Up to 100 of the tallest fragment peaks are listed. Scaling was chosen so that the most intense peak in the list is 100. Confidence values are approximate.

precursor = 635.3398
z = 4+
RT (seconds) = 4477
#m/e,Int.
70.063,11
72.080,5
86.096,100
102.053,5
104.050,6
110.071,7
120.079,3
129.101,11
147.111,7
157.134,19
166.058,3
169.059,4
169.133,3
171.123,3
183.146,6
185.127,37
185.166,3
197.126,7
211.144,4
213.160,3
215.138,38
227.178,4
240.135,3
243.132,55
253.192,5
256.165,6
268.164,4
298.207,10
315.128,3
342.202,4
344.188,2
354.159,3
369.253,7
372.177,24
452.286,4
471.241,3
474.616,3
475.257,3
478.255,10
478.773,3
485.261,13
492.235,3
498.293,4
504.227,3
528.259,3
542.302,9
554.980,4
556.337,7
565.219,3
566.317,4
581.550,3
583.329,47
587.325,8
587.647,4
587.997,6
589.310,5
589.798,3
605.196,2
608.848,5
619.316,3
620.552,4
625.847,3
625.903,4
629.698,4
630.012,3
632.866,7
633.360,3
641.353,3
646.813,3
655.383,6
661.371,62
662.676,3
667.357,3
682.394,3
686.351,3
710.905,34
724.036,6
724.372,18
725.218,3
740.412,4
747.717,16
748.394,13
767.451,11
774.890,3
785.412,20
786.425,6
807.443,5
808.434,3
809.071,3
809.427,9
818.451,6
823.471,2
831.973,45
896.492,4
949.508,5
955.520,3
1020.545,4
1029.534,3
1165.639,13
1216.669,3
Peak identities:
m/z 70.063: P immonium
m/z 72.080: V immonium
m/z 86.096: L/I immonium
m/z 104.050: M immonium
m/z 110.071: H immonium
m/z 120.079: F immonium
m/z 129.101: y1-H2O
m/z 147.111: y1
m/z 157.134: a2
m/z 185.127: b2
m/z 256.165: internal ALA
m/z 268.164: internal PVA
m/z 298.207: b3
m/z 315.128: internal ANE
m/z 369.253: b4
m/z 475.257: y9++
m/z 587.325: b12-H2O++
m/z 589.310: y23++++
m/z 608.848: y12++
m/z 662.676: y19+++
m/z 686.351: y20+++
m/z 724.036: y21+++
m/z 747.717: y22+++
m/z 785.412: y23+++
m/z 786.425: b16-H2O++
m/z 807.443: y7
m/z 949.508: y9
m/z 1020.545: y10
m/z 1216.669: y12
Call: LALALADEHAVSMPVAAAANEAFKK
Reliability: 0.90
Precursor error: -0.4 ppm | Share of listed intensity explained: 35% | Backbone bonds with an ion: 10 of 24 | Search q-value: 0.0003 | Protein: Putative oxidoreductase (L484_027144, W9S144) | Position in protein: 242-266 | Stretches of unproven order: L1-A2, D7-M13, P14-V15, A19-K24

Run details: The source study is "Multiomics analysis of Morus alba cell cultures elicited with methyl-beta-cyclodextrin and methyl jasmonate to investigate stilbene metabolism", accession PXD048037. This one is from Morus alba. The sample: material: suspension culture cells; extract: total protein, phenol extraction, tryptic digest; treatment: control (unelicited); time: 72 h. enzyme=trypsin. Setup: 6550 iFunnel Q-TOF LC/MS, CID.